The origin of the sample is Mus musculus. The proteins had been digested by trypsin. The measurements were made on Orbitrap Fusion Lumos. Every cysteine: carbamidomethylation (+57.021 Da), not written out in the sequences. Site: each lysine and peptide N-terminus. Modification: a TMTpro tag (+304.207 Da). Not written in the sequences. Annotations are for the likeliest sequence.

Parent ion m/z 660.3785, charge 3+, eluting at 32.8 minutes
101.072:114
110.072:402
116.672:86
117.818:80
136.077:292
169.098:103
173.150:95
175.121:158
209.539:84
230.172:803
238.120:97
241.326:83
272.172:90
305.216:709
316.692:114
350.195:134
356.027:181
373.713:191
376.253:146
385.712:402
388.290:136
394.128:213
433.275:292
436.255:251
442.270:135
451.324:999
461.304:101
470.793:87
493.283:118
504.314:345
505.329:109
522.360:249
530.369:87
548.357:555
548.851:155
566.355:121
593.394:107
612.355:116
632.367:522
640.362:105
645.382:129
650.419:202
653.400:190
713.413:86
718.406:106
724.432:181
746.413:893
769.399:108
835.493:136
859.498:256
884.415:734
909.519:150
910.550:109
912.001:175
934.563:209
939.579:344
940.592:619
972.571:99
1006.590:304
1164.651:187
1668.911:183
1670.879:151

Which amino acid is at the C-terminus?
Lysine, i.e. K.

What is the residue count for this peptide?
The peptide is 9 residues long.

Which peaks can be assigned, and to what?
451.32: y1 +K; 566.36: y2 +D; 548.36: y4++ +PK; 436.26: b1 +M; 493.28: b2 +G; 640.36: b3 +F; 769.40: b4 +E; 884.42: b5 +D; 612.36: a3; 305.22: intact tag

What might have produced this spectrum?
MGFEDPKDK
Confidence: very high
Further peaks fit a co-eluting peptide: GAAQNIIPASTGAAK (3+), giving 433.28: b2; 504.31: b3; 522.36: y2; 650.42: y4; 746.41: b5; 859.50: b6; 1006.59: y8